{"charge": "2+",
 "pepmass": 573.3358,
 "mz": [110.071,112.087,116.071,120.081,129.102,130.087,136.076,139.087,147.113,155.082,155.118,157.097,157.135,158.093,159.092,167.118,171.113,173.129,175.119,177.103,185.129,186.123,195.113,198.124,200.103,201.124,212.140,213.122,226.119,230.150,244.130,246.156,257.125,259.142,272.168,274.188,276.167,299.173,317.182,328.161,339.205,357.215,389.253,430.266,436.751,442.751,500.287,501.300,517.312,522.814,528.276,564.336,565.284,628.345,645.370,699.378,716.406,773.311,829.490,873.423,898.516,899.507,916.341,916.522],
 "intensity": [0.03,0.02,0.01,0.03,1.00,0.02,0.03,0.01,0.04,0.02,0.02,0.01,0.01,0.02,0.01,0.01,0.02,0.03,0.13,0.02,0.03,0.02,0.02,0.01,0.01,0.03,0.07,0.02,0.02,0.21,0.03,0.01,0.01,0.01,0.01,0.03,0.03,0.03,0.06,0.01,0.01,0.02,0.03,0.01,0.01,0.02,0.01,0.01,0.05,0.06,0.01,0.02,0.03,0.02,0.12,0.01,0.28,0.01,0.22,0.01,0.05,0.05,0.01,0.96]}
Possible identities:
1. TKSLAQQLTR: very high
Calculated monoisotopic mass: 1144.6564 Da; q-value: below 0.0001; Source protein: Laminin subunit gamma-2 (LAMC2, Q13753); Protein positions: 823-832; Species: Homo sapiens; Precursor neutral mass: 1144.657 Da
Interpreted peaks: 112.087 -> R-17 immonium | 157.135 -> internal LA-28 | 158.093 -> y(1)-17 | 173.129 -> internal SL-28 | 175.119 -> y(1) | 185.129 -> internal LA | 200.103 -> internal AQ | 201.124 -> internal SL | 212.140 -> b(2)-18 | 213.122 -> b(2)-17 | 230.150 -> b(2) | 257.125 -> internal QQ | 259.142 -> y(2)-17 | 276.167 -> y(2) | 299.173 -> b(3)-18 | 317.182 -> b(3) | 328.161 -> internal AQQ | 389.253 -> y(3) | 430.266 -> b(4) | 500.287 -> y(4)-17 | 501.300 -> b(5) | 517.312 -> y(4) | 522.814 -> y(9)^2+ | 564.336 -> precursor-18^2+ | 628.345 -> y(5)-17 | 645.370 -> y(5) | 699.378 -> y(6)-17 | 716.406 -> y(6) | 829.490 -> y(7) | 898.516 -> y(8)-18 | 916.522 -> y(8)

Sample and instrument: Species: Homo sapiens. Sample details: material: integrin adhesion complexes from keratinocytes; time: 72 h culture; extract: DTBP-crosslinked integrin adhesion complex isolation, in-gel trypsin digestion. The enzyme used for digestion was trypsin. The measurements were made on Q Exactive HF.